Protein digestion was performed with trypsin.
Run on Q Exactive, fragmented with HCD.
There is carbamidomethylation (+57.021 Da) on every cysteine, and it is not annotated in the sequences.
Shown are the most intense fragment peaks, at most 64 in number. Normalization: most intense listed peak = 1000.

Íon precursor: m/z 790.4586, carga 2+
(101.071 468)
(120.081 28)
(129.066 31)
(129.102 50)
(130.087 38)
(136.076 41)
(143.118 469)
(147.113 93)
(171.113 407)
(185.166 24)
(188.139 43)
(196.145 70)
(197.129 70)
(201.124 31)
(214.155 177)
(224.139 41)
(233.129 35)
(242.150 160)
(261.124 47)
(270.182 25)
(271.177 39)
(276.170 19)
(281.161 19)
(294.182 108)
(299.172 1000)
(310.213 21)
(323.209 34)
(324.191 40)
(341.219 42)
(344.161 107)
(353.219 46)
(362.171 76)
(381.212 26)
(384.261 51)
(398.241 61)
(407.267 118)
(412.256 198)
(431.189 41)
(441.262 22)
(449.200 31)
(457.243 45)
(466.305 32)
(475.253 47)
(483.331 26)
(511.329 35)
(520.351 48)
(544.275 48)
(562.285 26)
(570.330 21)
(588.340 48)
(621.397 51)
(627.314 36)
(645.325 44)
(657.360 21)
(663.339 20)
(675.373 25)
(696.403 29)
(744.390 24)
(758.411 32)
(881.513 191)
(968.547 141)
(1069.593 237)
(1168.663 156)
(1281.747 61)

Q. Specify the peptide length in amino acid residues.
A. Its length is 14 residues.

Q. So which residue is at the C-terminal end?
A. K, lysine.

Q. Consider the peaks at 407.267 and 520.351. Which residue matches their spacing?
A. The residue mass of leucine or isoleucine (L/I) is 113.084, which matches the gap of 113.084.

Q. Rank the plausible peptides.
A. GIQIVTSPYTILFK
Confidence: 99%

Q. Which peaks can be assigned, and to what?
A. y1 147.11, y2 294.18, y3 407.27, y4 520.35, y5 621.40, y7 881.51, y7(2+) 441.26, y8 968.55, y9 1069.59, y10 1168.66, y11 1281.75, b2 171.11, b3 299.17, b4 412.26, b5 511.33, y1-H2O 129.10, y1-NH3 130.09, y2-H2O 276.17, y12-H2O(2+) 696.40, b3-H2O 281.16, a2 143.12, a3 271.18, a4 384.26, a5 483.33, int. VT 201.12, int. IQ-CO 214.16, int. PY-CO 233.13, int. IQ 242.15, int. PY 261.12, int. QIV 341.22, int. PYT-H2O 344.16, int. PYT 362.17, int. TSPY 449.20, int. PYTI 475.25, int. PYTIL 588.34, imm Q 101.07, imm F 120.08, imm Y 136.08

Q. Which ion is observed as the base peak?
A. m/z 299.172: b3, the first 3 residues (GIQ), charge 1+.

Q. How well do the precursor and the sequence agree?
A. +0.3 ppm, based on a calculated m/z of 790.4583.